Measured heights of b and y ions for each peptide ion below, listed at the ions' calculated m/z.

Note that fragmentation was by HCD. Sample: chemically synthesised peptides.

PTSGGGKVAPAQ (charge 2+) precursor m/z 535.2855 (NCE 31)
147.076 569 y1
199.108 559 b2
218.114 160 y2
315.166 619 y3
386.203 240 y4
426.732 130 b10(2+)
462.251 60 b11(2+)
585.299 150 b7
727.410 130 y8
755.405 360 b9
784.431 290 y9
871.463 999 y10
923.495 220 b11
972.511 639 y11

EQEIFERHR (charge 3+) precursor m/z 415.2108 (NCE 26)
175.119 130 y1
234.643 80 y3(2+)
258.108 20 b2
299.164 130 y4(2+)
312.178 30 y2
372.699 999 y5(2+)
429.241 460 y6(2+)
493.762 949 y7(2+)
557.791 70 y8(2+)

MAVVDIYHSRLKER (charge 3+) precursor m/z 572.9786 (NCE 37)
175.119 539 y1
203.085 609 b2
302.153 180 b3
432.257 50 y3
463.270 80 y7(2+)
544.802 150 y8(2+)
601.344 999 y9(2+)
658.857 529 y10(2+)
708.391 789 y11(2+)
757.926 629 y12(2+)
793.444 519 y13(2+)
925.533 40 y7